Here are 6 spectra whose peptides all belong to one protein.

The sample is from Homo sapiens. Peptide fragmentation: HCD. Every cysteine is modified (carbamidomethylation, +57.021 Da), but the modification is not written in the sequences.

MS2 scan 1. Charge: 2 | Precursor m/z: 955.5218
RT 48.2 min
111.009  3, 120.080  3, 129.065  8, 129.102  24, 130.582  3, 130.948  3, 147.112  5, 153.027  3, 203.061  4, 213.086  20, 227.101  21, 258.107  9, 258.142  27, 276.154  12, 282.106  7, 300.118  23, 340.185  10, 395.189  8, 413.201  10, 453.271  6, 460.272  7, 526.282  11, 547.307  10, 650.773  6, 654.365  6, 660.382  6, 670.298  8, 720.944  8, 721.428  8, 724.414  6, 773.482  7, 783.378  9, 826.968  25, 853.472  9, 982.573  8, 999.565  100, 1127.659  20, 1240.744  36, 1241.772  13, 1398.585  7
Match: GAEPDSILKPELLSAIEK
Reliability: firm, 99%
Peak assignments: 129.065: b2 | 129.102: y1-H2O | 147.112: y1 | 213.086: internal PD | 227.101: internal EP | 258.107: b3 | 258.142: y2-H2O | 276.154: y2 | 282.106: internal PDS-H2O | 300.118: internal PDS | 340.185: internal PEL | 413.201: internal PDSI | 453.271: internal PELL | 460.272: y4 | 526.282: internal PDSIL | 547.307: y5 | 660.382: y6 | 670.298: b7 | 720.944: y13^2 | 773.482: y7 | 783.378: b8 | 826.968: y15^2 | 999.565: y9 | 1127.659: y10 | 1240.744: y11

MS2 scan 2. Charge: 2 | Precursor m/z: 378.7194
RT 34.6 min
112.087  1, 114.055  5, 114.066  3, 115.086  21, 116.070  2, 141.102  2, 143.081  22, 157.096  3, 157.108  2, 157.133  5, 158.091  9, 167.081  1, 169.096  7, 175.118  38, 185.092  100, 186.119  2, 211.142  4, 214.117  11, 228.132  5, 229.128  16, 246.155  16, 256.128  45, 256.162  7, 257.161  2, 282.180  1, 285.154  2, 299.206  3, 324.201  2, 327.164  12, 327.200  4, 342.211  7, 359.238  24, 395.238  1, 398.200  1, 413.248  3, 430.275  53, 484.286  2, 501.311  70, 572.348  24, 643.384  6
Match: [Acetyl]-AAAAALAR
Reliability: firm, 99%
Peak assignments: 112.087: immonium R-NH3 | 114.055: b1 | 115.086: internal AA-CO | 143.081: internal AA | 157.096: a2 | 157.108: y1-H2O | 158.091: y1-NH3 | 167.081: b2-H2O | 175.118: y1 | 185.092: b2 | 214.117: internal AAA | 228.132: a3 | 229.128: y2-NH3 | 246.155: y2 | 256.128: b3 | 256.162: internal AAL | 285.154: internal AAAA | 327.164: b4 | 327.200: internal AAAL | 342.211: y3-NH3 | 359.238: y3 | 398.200: b5 | 413.248: y4-NH3 | 430.275: y4 | 484.286: y5-NH3 | 501.311: y5 | 572.348: y6 | 643.384: y7

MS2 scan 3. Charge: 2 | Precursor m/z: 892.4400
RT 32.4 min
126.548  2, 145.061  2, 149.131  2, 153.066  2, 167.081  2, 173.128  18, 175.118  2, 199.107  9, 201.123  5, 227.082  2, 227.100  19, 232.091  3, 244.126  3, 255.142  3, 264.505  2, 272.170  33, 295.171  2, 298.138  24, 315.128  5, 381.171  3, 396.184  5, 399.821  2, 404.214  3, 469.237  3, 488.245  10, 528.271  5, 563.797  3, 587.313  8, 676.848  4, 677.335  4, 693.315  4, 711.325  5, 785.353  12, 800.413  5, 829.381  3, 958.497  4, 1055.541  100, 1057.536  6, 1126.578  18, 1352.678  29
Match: TVSGSPEAPGTNVVSEPR
Reliability: firm, 99%
Peak assignments: 145.061: internal SG | 173.128: a2 | 175.118: y1 | 199.107: internal PE-CO | 201.123: b2 | 227.100: internal PE | 232.091: internal SGS | 244.126: internal VSG | 255.142: y2-NH3 | 272.170: y2 | 298.138: internal PEA | 469.237: internal PGTNV | 488.245: y4 | 528.271: y10^2 | 563.797: y11^2 | 587.313: y5 | 676.848: y13^2 | 711.325: b8-H2O | 800.413: y7 | 958.497: y9 | 1055.541: y10 | 1126.578: y11 | 1352.678: y13

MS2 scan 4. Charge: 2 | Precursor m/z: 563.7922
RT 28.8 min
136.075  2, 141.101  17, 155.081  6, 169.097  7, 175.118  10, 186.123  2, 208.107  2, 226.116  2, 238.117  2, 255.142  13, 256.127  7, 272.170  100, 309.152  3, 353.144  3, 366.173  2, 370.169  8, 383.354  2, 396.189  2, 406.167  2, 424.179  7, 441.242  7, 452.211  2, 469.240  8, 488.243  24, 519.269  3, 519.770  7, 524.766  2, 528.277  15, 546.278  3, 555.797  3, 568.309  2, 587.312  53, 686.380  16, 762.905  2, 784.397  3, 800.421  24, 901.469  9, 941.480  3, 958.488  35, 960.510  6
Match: APGTNVVSEPR
Reliability: firm, 99%
Peak assignments: 141.101: a2 | 155.081: internal PG | 169.097: b2 | 175.118: y1 | 208.107: b3-H2O | 226.116: b3 | 238.117: internal PGT-H2O | 255.142: y2-NH3 | 256.127: internal PGT | 272.170: y2 | 309.152: b4-H2O | 370.169: internal PGTN | 424.179: b5-NH3 | 469.240: internal PGTNV | 488.243: y4 | 519.269: y10-H2O^2 | 528.277: y10^2 | 568.309: internal PGTNVV | 587.312: y5 | 686.380: y6 | 800.421: y7 | 901.469: y8 | 958.488: y9

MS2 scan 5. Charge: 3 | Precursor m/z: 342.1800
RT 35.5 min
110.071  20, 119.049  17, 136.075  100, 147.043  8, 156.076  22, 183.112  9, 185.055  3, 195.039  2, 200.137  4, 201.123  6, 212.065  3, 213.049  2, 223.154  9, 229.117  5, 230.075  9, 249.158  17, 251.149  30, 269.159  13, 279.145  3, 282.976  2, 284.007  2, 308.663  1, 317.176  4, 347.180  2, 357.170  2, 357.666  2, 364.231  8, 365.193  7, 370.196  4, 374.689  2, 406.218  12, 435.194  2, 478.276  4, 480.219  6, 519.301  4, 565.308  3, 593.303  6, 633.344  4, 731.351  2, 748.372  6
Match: YLDNIHLH
Reliability: good, 90%
Peak assignments: 110.071: immonium H | 136.075: immonium Y | 156.076: y1 | 201.123: internal LD-CO | 229.117: internal LD | 230.075: internal DN | 249.158: a2 | 251.149: y2-H2O | 269.159: y2 | 308.663: y5-NH3^2 | 317.176: y5^2 | 364.231: internal IHL | 365.193: internal NIH | 374.689: y6^2 | 406.218: y3 | 478.276: internal NIHL | 480.219: internal DNIH | 519.301: y4 | 633.344: y5 | 748.372: y6

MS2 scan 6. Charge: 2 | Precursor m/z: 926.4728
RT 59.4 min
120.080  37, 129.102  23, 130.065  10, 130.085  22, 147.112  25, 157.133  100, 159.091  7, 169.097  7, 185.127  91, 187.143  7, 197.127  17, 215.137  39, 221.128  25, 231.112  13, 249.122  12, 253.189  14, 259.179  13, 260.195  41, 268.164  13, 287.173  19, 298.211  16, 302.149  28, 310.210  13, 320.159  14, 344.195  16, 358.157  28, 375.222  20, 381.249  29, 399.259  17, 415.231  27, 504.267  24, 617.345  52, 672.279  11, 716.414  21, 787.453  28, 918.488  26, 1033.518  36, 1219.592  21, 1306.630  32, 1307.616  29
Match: ALLTFSWDMAVLEDIK
Reliability: firm, 99%
Peak assignments: 120.080: immonium F | 129.102: y1-H2O | 130.085: y1-NH3 | 147.112: y1 | 157.133: a2 | 159.091: immonium W | 185.127: b2 | 187.143: internal LT-CO | 197.127: internal LT-H2O | 215.137: internal LT | 221.128: internal TF-CO | 231.112: internal TF-H2O | 249.122: internal TF | 260.195: y2 | 298.211: b3 | 358.157: internal LED | 375.222: y3 | 381.249: b4-H2O | 399.259: b4 | 504.267: y4 | 617.345: y5 | 716.414: y6 | 787.453: y7 | 918.488: y8 | 1033.518: y9 | 1219.592: y10 | 1306.630: y11

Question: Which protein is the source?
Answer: UBX domain-containing protein 6 (UBXN6, Q9BZV1).

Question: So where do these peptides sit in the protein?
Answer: AAAAALAR (55-62), TVSGSPEAPGTNVVSEPR (92-109), APGTNVVSEPR (99-109), YLDNIHLH (181-188), ALLTFSWDMAVLEDIK (404-419), GAEPDSILKPELLSAIEK (422-439).

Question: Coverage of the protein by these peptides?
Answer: The peptides cover 68 of the 441 residues, i.e. 15%.